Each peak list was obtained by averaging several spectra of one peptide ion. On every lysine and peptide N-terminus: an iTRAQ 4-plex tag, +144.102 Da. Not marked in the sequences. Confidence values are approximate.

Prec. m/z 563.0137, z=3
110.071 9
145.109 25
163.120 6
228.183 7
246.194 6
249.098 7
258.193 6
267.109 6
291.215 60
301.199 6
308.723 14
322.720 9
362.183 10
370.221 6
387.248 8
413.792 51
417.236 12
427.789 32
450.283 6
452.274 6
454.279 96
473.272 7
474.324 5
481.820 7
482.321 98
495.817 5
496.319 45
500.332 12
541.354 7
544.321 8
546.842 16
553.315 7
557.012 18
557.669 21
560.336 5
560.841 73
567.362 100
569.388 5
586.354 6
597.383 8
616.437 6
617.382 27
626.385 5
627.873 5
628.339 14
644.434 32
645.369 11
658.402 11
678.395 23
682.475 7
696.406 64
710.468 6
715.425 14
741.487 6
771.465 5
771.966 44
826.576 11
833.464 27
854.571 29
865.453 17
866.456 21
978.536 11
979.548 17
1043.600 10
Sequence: LNKPIHELYK
Match confidence: 99%
Close rivals: none found
Modified residues: only the fixed ones; Molecular formula: C71[13C]9H131N18[15N]3O18; Calculated monoisotopic mass: 1686.0194 Da; Order not fixed by the main ion series: none
Matched peaks:
ion	m/z
y3	567.36
y2	454.28
b7 2+	560.84
y4	696.41
y1	291.22
b6 2+	496.32
b5 2+	427.79
b3	644.43
b5	854.57
b8 2+	617.38
y5	833.46
cleaved tag	145.11
y4-H2O	678.40
parent-H2O 3+	557.01
y9 2+	715.43
y5 2+	417.24
a5	826.58
y8 2+	658.40
y7	1043.60
b3 2+	322.72
imm(H)	110.07
int(NKPI)	597.38
int(NK)	387.25
int(HE-H2O)	249.10
b1	258.19
a3	616.44
b4	741.49
int(HE)	267.11

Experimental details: Organism: Plasmodium falciparum. Fragmentation technique: HCD.